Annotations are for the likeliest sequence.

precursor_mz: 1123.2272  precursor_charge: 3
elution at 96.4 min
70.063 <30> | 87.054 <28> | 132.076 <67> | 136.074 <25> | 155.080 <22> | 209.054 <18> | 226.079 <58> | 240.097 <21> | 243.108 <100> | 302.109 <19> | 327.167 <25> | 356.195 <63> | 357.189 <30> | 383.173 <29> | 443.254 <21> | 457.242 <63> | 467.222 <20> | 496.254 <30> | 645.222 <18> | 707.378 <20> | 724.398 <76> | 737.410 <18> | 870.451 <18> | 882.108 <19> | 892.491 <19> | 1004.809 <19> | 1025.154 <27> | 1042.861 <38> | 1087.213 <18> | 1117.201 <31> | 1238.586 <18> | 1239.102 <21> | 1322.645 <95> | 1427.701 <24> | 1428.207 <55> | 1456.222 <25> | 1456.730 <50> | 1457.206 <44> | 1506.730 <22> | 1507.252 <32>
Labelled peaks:
y8 870.45
y22^2 1238.59
y24^2 +PA 1322.65
y26^2 +PI 1427.70
y27^2 +G 1456.22
y28^2 +T 1506.73
b2 +NQ 243.11
b3 +L 356.20
b4 +T 457.24
b7 +GPI 724.40
b9 +PA 892.49
b2-NH3 226.08
b5-H2O 496.25
b7-NH3 707.38
a1 87.05
prec-H2O^3 1117.20
imm. P 70.06
imm. Y 136.07
y26^2 M+1 1428.21
y27^2 M+1 1456.73
Likeliest peptide: NQLTGPIPASFGDLTGDNFYLYLSHNQLSGK
Estimated confidence: 60%

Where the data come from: Species of origin: Morus alba. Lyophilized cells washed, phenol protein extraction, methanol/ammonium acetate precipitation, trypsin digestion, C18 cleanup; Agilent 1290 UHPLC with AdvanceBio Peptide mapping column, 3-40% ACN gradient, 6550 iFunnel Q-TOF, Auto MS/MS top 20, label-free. Sample conditions: material: suspension culture cells; extract: total protein, phenol extraction, tryptic digest. Digestion enzyme: trypsin. Data were collected with CID fragmentation on 6550 iFunnel Q-TOF LC/MS.